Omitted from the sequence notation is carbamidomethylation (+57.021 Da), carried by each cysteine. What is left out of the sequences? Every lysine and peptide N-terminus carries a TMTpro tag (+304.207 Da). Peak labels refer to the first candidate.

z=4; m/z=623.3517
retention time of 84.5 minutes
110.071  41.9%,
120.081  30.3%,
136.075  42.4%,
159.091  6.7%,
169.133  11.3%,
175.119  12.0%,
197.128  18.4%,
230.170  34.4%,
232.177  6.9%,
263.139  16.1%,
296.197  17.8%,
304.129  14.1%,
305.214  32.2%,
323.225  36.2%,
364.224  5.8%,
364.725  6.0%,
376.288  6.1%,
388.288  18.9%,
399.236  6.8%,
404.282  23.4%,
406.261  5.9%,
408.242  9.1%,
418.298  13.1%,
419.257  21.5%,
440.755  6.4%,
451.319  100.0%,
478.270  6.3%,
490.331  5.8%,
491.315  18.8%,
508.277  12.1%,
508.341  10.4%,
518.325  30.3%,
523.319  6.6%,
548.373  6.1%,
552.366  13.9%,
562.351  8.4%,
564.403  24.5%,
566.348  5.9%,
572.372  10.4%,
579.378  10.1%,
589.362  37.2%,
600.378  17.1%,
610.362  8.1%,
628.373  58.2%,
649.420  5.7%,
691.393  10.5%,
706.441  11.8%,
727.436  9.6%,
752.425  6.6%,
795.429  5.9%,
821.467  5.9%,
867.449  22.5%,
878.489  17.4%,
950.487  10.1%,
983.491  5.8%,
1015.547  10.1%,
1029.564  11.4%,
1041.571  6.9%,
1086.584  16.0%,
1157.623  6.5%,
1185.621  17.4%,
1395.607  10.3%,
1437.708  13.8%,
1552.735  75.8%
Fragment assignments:
110.071 imm(H)
136.075 imm(Y)
296.197 internal PVV
305.214 intact tag
419.257 b1
451.319 y1
490.331 a2
508.277 y7++
518.325 b2
552.366 y2
589.362 b3
649.420 y3
706.441 y4
752.425 b4
821.467 y5
867.449 b5
878.489 y6
950.487 b6-H2O
1015.547 y7
Best hit: NVAYDTLPVVVHGN(deam)GPTK (confident, 99%)
Modified residues: deamidation on N14
Mass error: +0.1 ppm
Intensity explained: 40%
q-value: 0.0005
Protein's organism: Mus musculus
Measured neutral mass: 2489.378 Da
Residues the ladder does not order: T6-V11

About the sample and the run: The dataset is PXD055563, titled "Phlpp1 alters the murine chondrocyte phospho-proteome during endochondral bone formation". Derived from Mus musculus. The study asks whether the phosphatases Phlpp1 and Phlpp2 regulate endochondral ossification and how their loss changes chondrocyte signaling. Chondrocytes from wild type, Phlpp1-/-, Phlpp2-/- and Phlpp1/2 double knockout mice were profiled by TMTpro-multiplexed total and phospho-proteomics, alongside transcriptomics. Sample conditions: material: chondrocytes; extract: total protein (unenriched); fraction: 05. The digest was prepared with trypsin. The instrument was Orbitrap Fusion Lumos.